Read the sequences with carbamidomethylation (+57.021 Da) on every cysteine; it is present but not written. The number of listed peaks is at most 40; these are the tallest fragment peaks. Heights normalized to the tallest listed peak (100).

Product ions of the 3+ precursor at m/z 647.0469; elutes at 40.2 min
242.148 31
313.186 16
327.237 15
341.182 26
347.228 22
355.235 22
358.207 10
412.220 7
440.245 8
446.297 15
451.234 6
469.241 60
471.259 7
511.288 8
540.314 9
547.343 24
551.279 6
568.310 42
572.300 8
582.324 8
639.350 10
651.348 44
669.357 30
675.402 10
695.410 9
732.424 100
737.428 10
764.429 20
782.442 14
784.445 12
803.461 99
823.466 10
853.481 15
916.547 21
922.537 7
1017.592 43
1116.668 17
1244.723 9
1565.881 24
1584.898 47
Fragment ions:
| m/z | ion |
|---|---|
| 347.228 | y3 +TVK |
| 446.297 | y4 +V |
| 547.343 | y5 +T |
| 675.402 | y6 +Q |
| 732.424 | y7 +G |
| 803.461 | y8 +A |
| 916.547 | y9 +L |
| 1017.592 | y10 +T |
| 1116.668 | y11 +V |
| 1244.723 | y12 +Q |
| 1584.898 | y16 |
| 242.148 | b3 +AVA |
| 355.235 | b4 +I |
| 695.410 | b8 |
| 823.466 | b9 +Q |
| 922.537 | b10 +V |
| 358.207 | y7-NH3 2+ |
| 784.445 | y16-NH3 2+ |
| 327.237 | a4 |
| 341.182 | internal-PSGV |
| 469.241 | internal-PSGVQ |
| 568.310 | internal-PSGVQV |
Candidates, best first:
1. AVAIPSGVQVTLAGQTVTVK, confident, 99%
Mods: none | Formula: C86H151N23O27 | Intensity explained: 72% | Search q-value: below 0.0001 | Source protein: Large ribosomal subunit protein uL6 (rplF, B8H4E9) | Residues: 8-27

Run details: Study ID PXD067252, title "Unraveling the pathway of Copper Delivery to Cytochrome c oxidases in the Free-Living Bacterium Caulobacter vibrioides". The sample is from Caulobacter vibrioides NA1000. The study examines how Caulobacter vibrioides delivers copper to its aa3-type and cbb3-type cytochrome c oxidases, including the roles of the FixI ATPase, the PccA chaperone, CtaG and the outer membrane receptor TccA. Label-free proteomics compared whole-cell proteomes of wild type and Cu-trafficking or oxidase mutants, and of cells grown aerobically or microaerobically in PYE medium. Protease for the digest: trypsin. Mass spectrometer: timsTOF Pro.